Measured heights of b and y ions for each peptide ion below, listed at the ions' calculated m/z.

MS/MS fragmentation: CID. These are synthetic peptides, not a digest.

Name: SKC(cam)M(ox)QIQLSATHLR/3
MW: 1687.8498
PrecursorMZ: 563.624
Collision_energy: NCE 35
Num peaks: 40
175.1190 6 y1
188.5861 1 b3²⁺
213.1346 4 y3²⁺
216.1343 11 b2
262.1038 2 b4²⁺
263.6584 6 y4²⁺
288.2030 10 y2
299.1770 4 y5²⁺
326.1331 6 b5²⁺
342.6930 16 y6²⁺
376.1649 5 b3
382.6751 16 b6²⁺
399.2350 13 y7²⁺
425.2619 23 y3
446.7044 21 b7²⁺
463.2643 10 y8²⁺
503.2464 31 b8²⁺
519.8063 10 y9²⁺
523.2003 12 b4
526.3096 58 y4
582.2810 2 b10²⁺
597.3467 39 y5
632.8049 8 b11²⁺
651.2589 16 b5
657.3533 18 y11²⁺
684.3787 100 y6
701.3343 16 b12²⁺
737.3687 86 y12²⁺
757.8763 12 b13²⁺
764.3430 26 b6
797.4628 61 y7
801.4161 3 y13²⁺
892.4016 16 b7
925.5214 21 y8
1005.4856 5 b8
1038.6055 1 y9
1092.5176 2 b9
1163.5547 1 b10
1166.6641 1 y10
1264.6024 1 b11

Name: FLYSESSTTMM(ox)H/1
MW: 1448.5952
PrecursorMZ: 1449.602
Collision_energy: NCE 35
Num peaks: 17
434.1526 7 y3
511.2551 7 b4
535.2003 31 y4
636.2480 58 y5
640.2977 16 b5
723.2800 32 y6
727.3297 14 b6
810.3121 77 y7
814.3618 7 b7
915.4094 22 b8
939.3546 19 y8
1016.4571 24 b9
1026.3867 83 y9
1147.4976 34 b10
1189.4500 100 y10
1294.5330 62 b11
1302.5341 17 y11

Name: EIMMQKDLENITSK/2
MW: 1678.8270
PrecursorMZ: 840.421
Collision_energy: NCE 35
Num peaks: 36
234.1448 1 y2
243.1339 3 b2
335.1925 29 y3
374.1744 12 b3
448.2766 8 y4
460.2402 1 y8²⁺
495.2434 1 b8²⁺
505.2149 5 b4
524.2877 5 y9²⁺
559.7646 1 b9²⁺
562.3195 41 y5
588.3170 4 y10²⁺
616.7861 3 b10²⁺
633.2735 8 b5
653.8372 42 y11²⁺
673.3282 7 b11²⁺
691.3621 24 y6
719.3574 100 y12²⁺
723.8520 6 b12²⁺
761.3685 6 b6
767.3680 4 b13²⁺
775.8995 44 y13²⁺
804.4462 44 y7
876.3954 23 b7
919.4731 90 y8
989.4794 10 b8
1047.5681 81 y9
1118.5221 21 b9
1175.6266 41 y10
1232.5649 8 b10
1306.6671 27 y11
1345.6490 19 b11
1437.7076 11 y12
1446.6967 9 b12
1533.7288 5 b13
1550.7916 1 y13

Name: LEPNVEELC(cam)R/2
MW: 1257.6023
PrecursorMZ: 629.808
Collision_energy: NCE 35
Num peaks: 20
243.1339 3 b2
335.1496 1 y2
340.1867 1 b3
403.1973 1 y6²⁺
448.2337 1 y3
454.2296 1 b4
460.2187 1 y7²⁺
508.7451 100 y8²⁺
553.2980 2 b5
573.2664 1 y9²⁺
577.2762 1 y4
682.3406 1 b6
706.3188 3 y5
805.3873 1 y6
811.3832 1 b7
919.4302 1 y7
924.4673 1 b8
1016.4830 15 y8
1084.4979 1 b9
1145.5255 1 y9

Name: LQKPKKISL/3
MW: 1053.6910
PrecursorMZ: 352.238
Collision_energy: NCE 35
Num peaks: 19
132.1019 2 y1
219.1339 2 y2
230.6601 1 y4²⁺
234.1525 1 b4²⁺
242.1499 7 b2
298.2000 1 b5²⁺
343.2340 10 y6²⁺
362.2474 1 b6²⁺
370.2449 1 b3
407.2815 48 y7²⁺
418.7895 4 b7²⁺
460.3130 1 y4
462.3055 100 b8²⁺
467.2976 1 b4
471.3108 75 y8²⁺
588.4079 1 y5
595.3926 1 b5
685.4607 5 y6
723.4875 1 b6

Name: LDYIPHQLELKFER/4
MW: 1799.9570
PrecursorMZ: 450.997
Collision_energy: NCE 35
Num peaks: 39
175.1190 2 y1
226.1186 1 y3²⁺
229.1183 19 b2
231.4745 1 y5³⁺
274.4887 1 y6³⁺
290.1661 1 y4²⁺
304.1616 1 y2
312.1834 1 y7³⁺
346.7081 28 y5²⁺
370.1923 1 b6²⁺
392.1816 7 b3
400.5559 3 y9³⁺
411.2294 1 y6²⁺
432.9068 74 y10³⁺
434.2216 2 b7²⁺
451.2299 1 y3
467.7715 1 y7²⁺
470.6015 10 y11³⁺
490.7636 1 b8²⁺
499.9415 1 b12³⁺
505.2657 2 b4
531.8007 5 y8²⁺
555.2849 6 b9²⁺
579.3250 1 y4
600.3302 3 y9²⁺
602.3184 1 b5
611.8270 1 b10²⁺
648.8566 100 y10²⁺
675.8745 1 b11²⁺
692.4090 1 y5
705.3986 5 y11²⁺
739.3774 1 b6
821.4516 1 y6
867.4359 1 b7
934.5356 1 y7
980.5200 1 b8
1062.5942 1 y8
1109.5626 1 b9
1222.6466 1 b10

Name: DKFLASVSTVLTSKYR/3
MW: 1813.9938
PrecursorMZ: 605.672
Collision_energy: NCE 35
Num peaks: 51
169.5948 1 y2²⁺
175.1190 1 y1
196.1024 1 b3²⁺
233.6423 1 y3²⁺
244.1292 7 b2
252.6445 1 b4²⁺
277.1583 1 y4²⁺
288.1630 1 b5²⁺
327.6821 2 y5²⁺
331.6790 1 b6²⁺
338.1823 4 y2
381.2133 1 b7²⁺
391.1976 10 b3
424.7292 1 b8²⁺
466.2773 4 y3
475.2531 1 b9²⁺
484.2822 2 y8²⁺
504.2816 8 b4
524.7873 3 b10²⁺
527.7982 5 y9²⁺
553.3093 10 y4
575.3188 5 b5
577.3324 6 y10²⁺
581.3293 1 b11²⁺
620.8484 13 y11²⁺
631.8531 1 b12²⁺
654.3569 18 y5
656.3670 33 y12²⁺
662.3508 2 b6
675.3692 1 b13²⁺
712.9090 52 y13²⁺
739.4167 1 b14²⁺
761.4192 2 b7
767.4410 17 y6
786.4432 100 y14²⁺
820.9484 3 b15²⁺
848.4512 1 b8
850.4907 1 y15²⁺
866.5094 4 y7
949.4989 2 b9
967.5571 3 y8
1048.5674 2 b10
1054.5891 6 y9
1153.6576 1 y10
1161.6514 1 b11
1240.6896 1 y11
1262.6991 1 b12
1311.7267 1 y12
1349.7311 1 b13
1424.8108 1 y13
1477.8260 1 b14

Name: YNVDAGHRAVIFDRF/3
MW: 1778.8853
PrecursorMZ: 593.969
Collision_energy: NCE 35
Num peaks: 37
166.0863 1 y1
219.1108 1 y3²⁺
278.1135 19 b2
292.6450 1 y4²⁺
322.1874 5 y2
349.1870 1 y5²⁺
377.1819 3 b3
379.1668 1 b7²⁺
434.2398 1 y7²⁺
437.2143 1 y3
457.2174 4 b8²⁺
492.2089 10 b4
492.7359 10 b9²⁺
512.2903 10 y8²⁺
542.2701 19 b10²⁺
563.2460 4 b5
580.8198 5 y9²⁺
584.2827 6 y4
609.3306 20 y10²⁺
620.2675 1 b6
644.8491 48 y11²⁺
672.3464 2 b12²⁺
697.3668 14 y5
702.3625 79 y12²⁺
729.8599 5 b13²⁺
751.8968 100 y13²⁺
757.3264 2 b7
796.4352 4 y6
807.9104 7 b14²⁺
808.9182 20 y14²⁺
867.4723 3 y7
913.4275 1 b8
984.4646 1 b9
1023.5734 1 y8
1083.5330 1 b10
1196.6171 1 b11
1217.6538 1 y10

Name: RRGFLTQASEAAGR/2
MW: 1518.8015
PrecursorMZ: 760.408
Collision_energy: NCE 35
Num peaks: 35
232.1404 1 y2
303.1775 1 y3
313.2095 3 b2
331.1668 1 y7²⁺
370.2310 1 b3
374.2146 10 y4
395.1961 1 y8²⁺
430.2485 1 b7²⁺
502.2620 1 y10²⁺
503.2572 1 y5
509.2831 1 b9²⁺
517.2994 1 b4
573.8044 6 b10²⁺
575.7962 1 y11²⁺
590.2892 1 y6
604.3069 1 y12²⁺
609.3229 1 b11²⁺
630.3834 1 b5
644.8415 1 b12²⁺
661.3264 4 y7
682.3575 100 y13²⁺
731.4311 18 b6
789.3849 1 y8
859.4897 1 b7
890.4326 1 y9
930.5268 1 b8
1003.5167 1 y10
1017.5588 1 b9
1146.6014 5 b10
1150.5851 1 y11
1207.6066 12 y12
1217.6385 1 b11
1288.6757 1 b12
1345.6971 4 b13
1363.7076 4 y13

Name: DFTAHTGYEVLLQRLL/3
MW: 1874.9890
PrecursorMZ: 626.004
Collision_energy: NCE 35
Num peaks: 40
201.1472 1 y3²⁺
245.1860 4 y2
263.1026 1 b2
265.1765 1 y4²⁺
321.7185 4 y5²⁺
337.1506 1 b6²⁺
364.1503 1 b3
378.2605 5 y6²⁺
401.2871 13 y3
427.7947 2 y7²⁺
435.1874 1 b4
447.1931 1 b8²⁺
492.3160 1 y8²⁺
511.7143 4 b9²⁺
529.3456 38 y4
561.2485 29 b10²⁺
572.2463 1 b5
573.8477 3 y9²⁺
602.3585 1 y10²⁺
617.7906 4 b11²⁺
642.4297 35 y5
652.8823 1 y11²⁺
673.2940 1 b6
674.3326 47 b12²⁺
721.4117 1 y12²⁺
730.3155 1 b7
738.3619 17 b13²⁺
755.5138 10 y6
807.4541 5 y14²⁺
816.4125 70 b14²⁺
854.5822 1 y7
872.9545 100 b15²⁺
893.3788 1 b8
983.6248 1 y8
1022.4214 6 b9
1121.4899 10 b10
1146.6881 1 y9
1234.5739 3 b11
1347.6580 1 b12
1475.7166 1 b13

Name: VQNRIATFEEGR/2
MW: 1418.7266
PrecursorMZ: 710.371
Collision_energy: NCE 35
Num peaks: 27
228.1343 7 b2
232.1404 51 y2
342.1772 3 b3
361.1830 50 y3
392.2272 2 b7²⁺
405.1931 1 y7²⁺
490.2256 11 y4
498.2783 27 b4
530.2827 3 b9²⁺
539.7856 14 y9²⁺
596.8071 20 y10²⁺
611.3624 14 b5
623.3148 4 b11²⁺
637.2940 25 y5
660.8364 9 y11²⁺
682.3995 29 b6
738.3417 32 y6
783.4471 14 b7
809.3788 62 y7
922.4629 54 y8
930.5156 20 b8
1059.5582 87 b9
1078.5640 1 y9
1188.6007 100 b10
1192.6069 1 y10
1245.6222 20 b11
1320.6655 1 y11